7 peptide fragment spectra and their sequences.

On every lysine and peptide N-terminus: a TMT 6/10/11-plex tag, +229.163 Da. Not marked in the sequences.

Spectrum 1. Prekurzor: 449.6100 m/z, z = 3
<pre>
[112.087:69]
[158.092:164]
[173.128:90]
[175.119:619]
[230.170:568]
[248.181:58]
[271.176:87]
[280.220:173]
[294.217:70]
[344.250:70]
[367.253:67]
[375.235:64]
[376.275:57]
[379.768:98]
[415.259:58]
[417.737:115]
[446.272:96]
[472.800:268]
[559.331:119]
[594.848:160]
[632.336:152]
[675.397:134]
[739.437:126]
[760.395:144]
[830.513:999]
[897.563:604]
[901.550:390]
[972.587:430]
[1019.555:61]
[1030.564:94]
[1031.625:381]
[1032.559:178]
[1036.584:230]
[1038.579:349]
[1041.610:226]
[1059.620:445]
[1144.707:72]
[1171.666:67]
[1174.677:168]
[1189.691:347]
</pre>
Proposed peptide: KQDAASLR (prob. 0.99)
Formula: C52[13C]8H105N15[15N]2O17
Monoisotopic mass: 1345.8083 Da
Precursor error: -0.1 ppm
Intensity explained: 57%
Backbone bonds with an ion: 7 of 7
Ions assigned: 112.087 [immonium R-NH3], 158.092 [y1-NH3], 175.119 [y1], 230.170 [cleaved tag], 271.176 [y2-NH3], 294.217 [b1(2+)], 375.235 [y3], 446.272 [y4], 632.336 [y6], 760.395 [y7], 830.513 [b3], 901.550 [b4], 972.587 [b5], 1031.625 [a6], 1041.610 [b6-H2O], 1059.620 [b6]

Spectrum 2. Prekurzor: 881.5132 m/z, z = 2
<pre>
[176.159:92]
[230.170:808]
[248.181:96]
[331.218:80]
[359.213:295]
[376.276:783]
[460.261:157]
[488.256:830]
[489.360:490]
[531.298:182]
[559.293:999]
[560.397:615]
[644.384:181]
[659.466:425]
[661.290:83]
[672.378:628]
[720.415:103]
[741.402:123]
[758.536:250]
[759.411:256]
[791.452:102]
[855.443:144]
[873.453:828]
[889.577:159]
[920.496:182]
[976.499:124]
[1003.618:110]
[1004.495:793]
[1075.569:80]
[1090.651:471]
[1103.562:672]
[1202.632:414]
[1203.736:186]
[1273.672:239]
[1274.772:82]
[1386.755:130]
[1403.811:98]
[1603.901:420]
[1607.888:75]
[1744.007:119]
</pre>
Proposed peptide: EEAISNMVVALK (prob. 0.99)
Formula: C72[13C]8H138N16[15N]2O23S
Monoisotopic mass: 1761.0112 Da
Precursor error: +0.4 ppm
Intensity explained: 90%
Backbone bonds with an ion: 11 of 11
Ions assigned: 230.170 [cleaved tag], 331.218 [a1], 359.213 [b1], 376.276 [y1], 460.261 [a2], 488.256 [b2], 489.360 [y2], 531.298 [a3], 559.293 [b3], 560.397 [y3], 644.384 [a4], 659.466 [y4], 672.378 [b4], 741.402 [b5-H2O], 758.536 [y5], 759.411 [b5], 855.443 [b6-H2O], 873.453 [b6], 889.577 [y6], 976.499 [a7], 1003.618 [y7], 1004.495 [b7], 1075.569 [a8], 1090.651 [y8], 1103.562 [b8], 1202.632 [b9], 1203.736 [y9], 1273.672 [b10], 1274.772 [y10], 1386.755 [b11], 1403.811 [y11]

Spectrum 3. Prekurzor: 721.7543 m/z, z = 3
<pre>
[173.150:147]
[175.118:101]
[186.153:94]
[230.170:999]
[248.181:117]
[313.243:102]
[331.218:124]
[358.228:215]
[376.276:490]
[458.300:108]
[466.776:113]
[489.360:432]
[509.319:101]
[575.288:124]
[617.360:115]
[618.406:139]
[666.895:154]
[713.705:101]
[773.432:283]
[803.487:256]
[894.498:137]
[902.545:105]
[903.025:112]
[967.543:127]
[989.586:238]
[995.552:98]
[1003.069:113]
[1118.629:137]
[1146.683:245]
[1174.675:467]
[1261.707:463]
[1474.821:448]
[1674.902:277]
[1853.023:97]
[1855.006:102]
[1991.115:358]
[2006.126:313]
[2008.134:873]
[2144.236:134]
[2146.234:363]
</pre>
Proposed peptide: ESEKLESVNAELK (prob. 0.99)
Formula: C86[13C]12H166N19[15N]3O31
Monoisotopic mass: 2162.2403 Da
Precursor error: +0.4 ppm
Intensity explained: 59%
Backbone bonds with an ion: 11 of 12
Ions assigned: 230.170 [cleaved tag], 331.218 [a1], 376.276 [y1], 466.776 [b4(2+)], 489.360 [y2], 575.288 [b3], 618.406 [y3], 773.432 [b10(2+)], 803.487 [y5], 894.498 [b12(2+)], 902.545 [y6], 903.025 [y12(2+)], 989.586 [y7], 1118.629 [y8], 1146.683 [a6], 1174.675 [b6], 1261.707 [b7], 1474.821 [b9], 1674.902 [b11]

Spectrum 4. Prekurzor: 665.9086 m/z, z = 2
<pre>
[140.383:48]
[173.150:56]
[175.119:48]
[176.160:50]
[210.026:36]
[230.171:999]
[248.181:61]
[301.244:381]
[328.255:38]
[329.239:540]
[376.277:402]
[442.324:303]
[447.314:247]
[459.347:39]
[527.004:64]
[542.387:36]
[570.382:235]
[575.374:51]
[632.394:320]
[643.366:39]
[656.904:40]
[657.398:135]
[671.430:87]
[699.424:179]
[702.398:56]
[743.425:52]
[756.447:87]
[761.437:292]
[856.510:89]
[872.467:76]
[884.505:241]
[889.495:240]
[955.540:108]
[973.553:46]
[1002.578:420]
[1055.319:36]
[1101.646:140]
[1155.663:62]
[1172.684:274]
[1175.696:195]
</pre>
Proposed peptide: VLQEGQAK (prob. 0.99)
Formula: C53[13C]8H105N13[15N]2O17
Monoisotopic mass: 1329.8022 Da
Precursor error: +0.3 ppm
Intensity explained: 81%
Backbone bonds with an ion: 7 of 7
Ions assigned: 230.171 [cleaved tag], 301.244 [a1], 329.239 [b1], 376.277 [y1], 442.324 [b2], 447.314 [y2], 542.387 [a3], 570.382 [b3], 575.374 [y3], 632.394 [y4], 656.904 [prec-H2O(2+)], 657.398 [prec-NH3(2+)], 671.430 [a4], 699.424 [b4], 743.425 [y5-H2O], 756.447 [b5], 761.437 [y5], 856.510 [a6], 872.467 [y6-NH3], 884.505 [b6], 889.495 [y6], 955.540 [b7], 1002.578 [y7]

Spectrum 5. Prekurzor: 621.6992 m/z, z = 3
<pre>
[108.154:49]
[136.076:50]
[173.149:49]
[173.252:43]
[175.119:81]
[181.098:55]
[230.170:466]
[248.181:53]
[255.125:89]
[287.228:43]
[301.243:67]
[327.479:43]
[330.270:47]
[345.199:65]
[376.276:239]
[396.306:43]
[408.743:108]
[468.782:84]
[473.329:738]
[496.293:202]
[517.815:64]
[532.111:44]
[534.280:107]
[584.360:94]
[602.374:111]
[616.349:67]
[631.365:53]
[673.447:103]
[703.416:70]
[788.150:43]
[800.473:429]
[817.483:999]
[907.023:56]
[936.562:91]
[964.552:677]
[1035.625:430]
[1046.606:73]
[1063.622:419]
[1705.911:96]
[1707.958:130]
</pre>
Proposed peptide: DKDFVPTEPK (prob. 0.99)
Formula: C77[13C]12H142N15[15N]3O24
Monoisotopic mass: 1862.0758 Da
Precursor error: -0.0 ppm
Intensity explained: 73%
Backbone bonds with an ion: 8 of 9
Ions assigned: 230.170 [cleaved tag], 345.199 [b1], 376.276 [y1], 473.329 [y2], 584.360 [y3-H2O], 602.374 [y3], 631.365 [b7(2+)], 703.416 [y4], 800.473 [y5], 817.483 [b3], 936.562 [a4], 964.552 [b4], 1035.625 [a5], 1046.606 [y7], 1063.622 [b5]

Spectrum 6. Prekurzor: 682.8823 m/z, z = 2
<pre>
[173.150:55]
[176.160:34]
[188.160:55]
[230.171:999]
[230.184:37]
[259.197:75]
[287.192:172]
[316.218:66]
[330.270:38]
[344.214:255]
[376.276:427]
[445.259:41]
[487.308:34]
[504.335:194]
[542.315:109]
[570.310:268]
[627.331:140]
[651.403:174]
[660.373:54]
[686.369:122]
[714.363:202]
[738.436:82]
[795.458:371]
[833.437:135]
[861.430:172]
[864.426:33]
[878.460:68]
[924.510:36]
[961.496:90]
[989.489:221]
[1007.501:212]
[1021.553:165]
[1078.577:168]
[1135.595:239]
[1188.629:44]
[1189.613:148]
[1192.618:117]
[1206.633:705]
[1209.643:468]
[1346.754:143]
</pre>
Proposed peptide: GGPEGSFQK (prob. 0.99)
Formula: C55[13C]8H99N13[15N]2O18
Monoisotopic mass: 1363.7502 Da
Precursor error: -0.1 ppm
Intensity explained: 65%
Backbone bonds with an ion: 7 of 8
Ions assigned: 230.171 [cleaved tag], 259.197 [a1], 287.192 [b1], 316.218 [a2], 344.214 [b2], 376.276 [y1], 487.308 [y2-NH3], 504.335 [y2], 542.315 [a4], 570.310 [b4], 627.331 [b5], 651.403 [y3], 686.369 [a6], 714.363 [b6], 738.436 [y4], 795.458 [y5], 833.437 [a7], 861.430 [b7], 961.496 [a8], 989.489 [b8], 1021.553 [y7], 1078.577 [y8]

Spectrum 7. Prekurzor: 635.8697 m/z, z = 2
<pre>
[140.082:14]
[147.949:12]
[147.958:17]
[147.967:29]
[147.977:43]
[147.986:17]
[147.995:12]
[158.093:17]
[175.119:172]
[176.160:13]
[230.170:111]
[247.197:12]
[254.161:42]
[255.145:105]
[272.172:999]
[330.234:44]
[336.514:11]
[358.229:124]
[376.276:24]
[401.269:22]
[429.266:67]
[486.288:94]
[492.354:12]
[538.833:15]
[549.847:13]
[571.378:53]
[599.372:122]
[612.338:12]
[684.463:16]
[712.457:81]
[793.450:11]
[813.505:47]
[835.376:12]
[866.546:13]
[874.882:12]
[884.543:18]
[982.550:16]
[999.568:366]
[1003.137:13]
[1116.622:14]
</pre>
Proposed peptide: QAGLLTADPR (prob. 0.99)
Formula: C52[13C]4H96N15[15N]O17
Monoisotopic mass: 1269.7244 Da
Precursor error: +0.4 ppm
Intensity explained: 88%
Backbone bonds with an ion: 9 of 9
Ions assigned: 158.093 [y1-NH3], 175.119 [y1], 230.170 [cleaved tag], 254.161 [y2-H2O], 255.145 [y2-NH3], 272.172 [y2], 330.234 [a1], 358.229 [b1], 401.269 [a2], 429.266 [b2], 486.288 [b3], 571.378 [a4], 599.372 [b4], 684.463 [a5], 712.457 [b5], 813.505 [b6], 884.543 [b7], 982.550 [b8-NH3], 999.568 [b8]

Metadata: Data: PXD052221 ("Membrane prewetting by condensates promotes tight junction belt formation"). Sample from Canis lupus familiaris. The protease used was trypsin. The experiment used Orbitrap Fusion Lumos as its mass spectrometer.